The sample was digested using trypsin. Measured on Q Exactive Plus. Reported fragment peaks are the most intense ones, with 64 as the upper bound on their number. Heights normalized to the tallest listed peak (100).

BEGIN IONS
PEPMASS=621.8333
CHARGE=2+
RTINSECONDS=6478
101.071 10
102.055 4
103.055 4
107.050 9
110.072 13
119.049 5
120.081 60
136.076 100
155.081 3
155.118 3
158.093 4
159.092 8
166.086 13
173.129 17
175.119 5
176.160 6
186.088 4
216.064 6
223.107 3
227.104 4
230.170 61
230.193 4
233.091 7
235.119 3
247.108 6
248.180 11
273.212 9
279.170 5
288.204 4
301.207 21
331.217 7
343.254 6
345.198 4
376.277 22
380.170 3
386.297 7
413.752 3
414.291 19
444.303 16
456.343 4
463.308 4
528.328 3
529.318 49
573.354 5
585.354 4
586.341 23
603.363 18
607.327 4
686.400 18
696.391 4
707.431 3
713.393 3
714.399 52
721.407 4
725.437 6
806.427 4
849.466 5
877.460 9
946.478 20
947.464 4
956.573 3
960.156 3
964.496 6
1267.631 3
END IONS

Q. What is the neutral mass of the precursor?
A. Taking the proton mass 1.00728 off the m/z and then multiplying by 2 gives 1241.652 Da.

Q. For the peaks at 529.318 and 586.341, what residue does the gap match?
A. The spacing of 57.023 matches glycine (G), whose residue mass is 57.021.

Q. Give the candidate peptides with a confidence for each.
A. (tmt)-AIDGQYSLF
Confidence: confident

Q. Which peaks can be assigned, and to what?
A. Q immonium 101.071, F immonium 120.081, Y immonium 136.076, int. GQ-CO 158.093, y1 166.086, int. GQ 186.088, tag ion 230.170, a1 273.212, y2 279.170, b1 301.207, a2 386.297, b2 414.291, b3 529.318, b4 586.341, a5 686.400, b5-H2O 696.391, b5 714.399, a6 849.466, b6 877.460, b7-H2O 946.478, b7-NH3 947.464, b7 964.496

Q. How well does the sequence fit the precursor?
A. Error +2.1 ppm vs. calculated m/z 621.8320.